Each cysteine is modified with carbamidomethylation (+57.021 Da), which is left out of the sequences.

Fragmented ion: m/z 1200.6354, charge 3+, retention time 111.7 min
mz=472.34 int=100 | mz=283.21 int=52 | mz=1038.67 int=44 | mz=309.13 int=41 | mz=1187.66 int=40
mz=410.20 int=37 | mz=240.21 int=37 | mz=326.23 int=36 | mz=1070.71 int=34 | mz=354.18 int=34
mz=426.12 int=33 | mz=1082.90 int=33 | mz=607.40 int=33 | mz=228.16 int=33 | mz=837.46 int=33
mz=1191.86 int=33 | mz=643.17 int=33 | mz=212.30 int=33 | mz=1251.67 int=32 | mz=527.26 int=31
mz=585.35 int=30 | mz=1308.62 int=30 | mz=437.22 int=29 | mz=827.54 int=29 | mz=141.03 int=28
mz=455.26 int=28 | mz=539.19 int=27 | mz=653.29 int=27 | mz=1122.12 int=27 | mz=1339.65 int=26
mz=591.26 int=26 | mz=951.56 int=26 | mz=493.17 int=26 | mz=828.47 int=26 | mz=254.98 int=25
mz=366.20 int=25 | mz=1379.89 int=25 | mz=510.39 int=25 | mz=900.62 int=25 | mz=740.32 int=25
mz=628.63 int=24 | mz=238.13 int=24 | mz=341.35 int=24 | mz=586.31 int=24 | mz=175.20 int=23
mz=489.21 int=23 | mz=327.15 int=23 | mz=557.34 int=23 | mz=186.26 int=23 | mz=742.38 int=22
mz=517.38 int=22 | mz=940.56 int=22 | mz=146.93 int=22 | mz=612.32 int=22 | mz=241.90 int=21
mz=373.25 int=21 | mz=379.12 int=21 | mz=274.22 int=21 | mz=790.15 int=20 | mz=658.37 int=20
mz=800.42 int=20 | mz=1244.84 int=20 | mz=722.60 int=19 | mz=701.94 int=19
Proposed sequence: GGPAATTDSDILGALLAHGAADATLEQAALELLPTVR
Est. probability: 0.90
Competing matches: none
Cleavages seen: 12 of 36 | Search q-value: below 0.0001 | Species: Mycolicibacterium smegmatis | Neutral mass: 3598.884 Da
Assigned peaks: {"y1": 175.20, "y2": 274.22, "b4": 283.21, "a5": 326.23, "b5": 354.18, "b6-H2O or b10++": 437.22, "b6": 455.26, "y4": 472.34, "y5": 585.35, "b8-H2O": 653.29, "b9-H2O": 740.32, "y7": 827.54, "y8": 940.56, "y20++": 1038.67, "y10 or y32+++": 1082.90, "y23++": 1187.66, "y25++": 1251.67}

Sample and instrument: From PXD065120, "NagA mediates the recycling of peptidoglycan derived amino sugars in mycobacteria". Organism of origin: Mycolicibacterium smegmatis. Conditions of this sample: material: whole cells; medium: Middlebrook 7H9; time: mid-exponential phase (OD600 0.8); genotype: wild type. The sample was digested using trypsin. Source instrument: Orbitrap Fusion. The fragment scans are low resolution (about ±0.5 m/z).